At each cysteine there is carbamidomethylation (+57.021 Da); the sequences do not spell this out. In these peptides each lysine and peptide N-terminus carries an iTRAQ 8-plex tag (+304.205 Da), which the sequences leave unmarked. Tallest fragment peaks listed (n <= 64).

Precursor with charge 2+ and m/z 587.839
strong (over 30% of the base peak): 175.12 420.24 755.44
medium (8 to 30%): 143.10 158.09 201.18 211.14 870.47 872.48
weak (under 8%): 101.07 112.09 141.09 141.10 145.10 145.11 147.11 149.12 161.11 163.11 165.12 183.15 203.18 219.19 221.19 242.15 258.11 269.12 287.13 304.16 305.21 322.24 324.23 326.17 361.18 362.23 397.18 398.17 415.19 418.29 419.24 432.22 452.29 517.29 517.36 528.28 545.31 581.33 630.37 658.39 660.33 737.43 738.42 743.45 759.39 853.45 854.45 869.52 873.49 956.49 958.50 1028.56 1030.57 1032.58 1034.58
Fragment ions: {"175.12": "y1 +R", "304.16": "y2 +E", "432.22": "y3 +Q", "545.31": "y4 +L", "658.39": "y5 +L", "755.44": "y6 +P", "420.24": "b1 +D", "517.29": "b2 +P", "630.37": "b3 +L", "743.45": "b4 +L", "158.09": "y1-NH3", "287.13": "y2-NH3", "415.19": "y3-NH3", "528.28": "y4-NH3", "737.43": "y6-H2O", "738.42": "y6-NH3", "183.15": "internal-PL-CO", "211.14": "internal-PL", "242.15": "internal-LQ", "258.11": "internal-QE", "324.23": "internal-PLL", "452.29": "internal-PLLQ", "581.33": "internal-PLLQE", "101.07": "immonium Q", "112.09": "immonium R-NH3", "305.21": "cleaved tag"}
Ranking: {"DPLLQER": "high"}
Mods: only the fixed ones | Formula: C44[13C]7H87N14[15N]O16 | Explained intensity: 61% | Backbone bonds with an ion: 6 of 6 | From protein: Glycoside hydrolase family 57 (MAE_60830, B0JK51) | Species: Microcystis aeruginosa

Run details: Source organism: Microcystis aeruginosa. Experimental condition: strain: FACHB-905; material: cells; medium: BG-11 with varied phosphorus; time: 7 days; mixed conditions: phosphorus 5.4 mg/L (2 replicates), 0.054 mg/L (3 replicates), 0 mg/L (3 replicates); fraction: SCX fraction 5. Enzyme: trypsin. Mass spectrometer: Q Exactive HF. Fragmentation method: HCD.